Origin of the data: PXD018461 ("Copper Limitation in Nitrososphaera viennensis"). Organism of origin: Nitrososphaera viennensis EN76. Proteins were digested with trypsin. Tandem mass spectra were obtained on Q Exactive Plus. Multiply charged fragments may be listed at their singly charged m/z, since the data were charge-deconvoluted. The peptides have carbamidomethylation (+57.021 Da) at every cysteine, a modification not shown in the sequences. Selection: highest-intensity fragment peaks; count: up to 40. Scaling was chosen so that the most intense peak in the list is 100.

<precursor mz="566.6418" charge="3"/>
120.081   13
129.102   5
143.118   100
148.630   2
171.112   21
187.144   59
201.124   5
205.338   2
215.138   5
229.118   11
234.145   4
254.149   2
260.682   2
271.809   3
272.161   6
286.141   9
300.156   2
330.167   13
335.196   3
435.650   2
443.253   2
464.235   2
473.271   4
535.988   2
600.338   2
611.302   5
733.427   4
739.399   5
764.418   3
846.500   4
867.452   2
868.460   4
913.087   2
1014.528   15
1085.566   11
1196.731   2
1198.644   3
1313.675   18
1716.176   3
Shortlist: {"GITIDLAFQKFETSK": "very high, 99%"}
Modifications: none
Formula: C78H124N18O24
Theoretical neutral mass: 1696.9036 Da
Precursor error: -0.0 ppm
Cleavages seen: 12 of 14
Protein match: Elongation factor 1-alpha (ef1a, A0A060HQ54)
Species: Nitrososphaera viennensis
Measured neutral mass: 1696.904 Da
Stretches of unproven order: G1-I2, S14-K15
Identified fragments: [(234.145, "y2"), (335.196, "y3"), (464.235, "y4"), (611.302, "y5"), (739.399, "y6"), (867.452, "y7"), (1014.528, "y8"), (1085.566, "y9"), (1198.644, "y10"), (1313.675, "y11"), (764.418, "y13(2+)"), (171.112, "b2"), (272.161, "b3"), (129.102, "y1-H2O"), (254.149, "b3-H2O"), (143.118, "a2"), (187.144, "int. IT-CO"), (201.124, "int. ID-CO"), (215.138, "int. IT"), (229.118, "int. ID"), (300.156, "int. DLA"), (330.167, "int. TID"), (443.253, "int. ITID"), (120.081, "immonium F")]